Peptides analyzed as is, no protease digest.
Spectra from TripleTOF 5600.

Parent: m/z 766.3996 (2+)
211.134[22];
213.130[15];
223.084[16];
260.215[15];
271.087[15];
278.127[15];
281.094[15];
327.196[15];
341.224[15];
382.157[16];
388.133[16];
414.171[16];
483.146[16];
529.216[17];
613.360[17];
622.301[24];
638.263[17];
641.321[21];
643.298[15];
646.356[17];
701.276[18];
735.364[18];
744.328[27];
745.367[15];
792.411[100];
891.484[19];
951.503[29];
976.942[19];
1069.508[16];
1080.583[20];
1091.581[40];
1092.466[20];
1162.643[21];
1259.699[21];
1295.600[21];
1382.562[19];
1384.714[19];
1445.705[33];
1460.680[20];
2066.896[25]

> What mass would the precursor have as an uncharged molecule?
The expression (m/z − 1.00728) × 2 evaluates to 1530.785 Da.

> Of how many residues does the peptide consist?
It contains 15 residues.

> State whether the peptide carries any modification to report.
Negative.

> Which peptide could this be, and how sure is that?
ANSPASLVGLRFGDQ (high)

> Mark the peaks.
y5+ (622.301); y6+ (735.364); y7+ (792.411); y8+ (891.484); y10+ (1091.581); y11+ (1162.643); y12+ (1259.699); b7+ (641.321)

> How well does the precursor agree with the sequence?
Theoretical m/z = 766.3968, thus error = +3.6 ppm.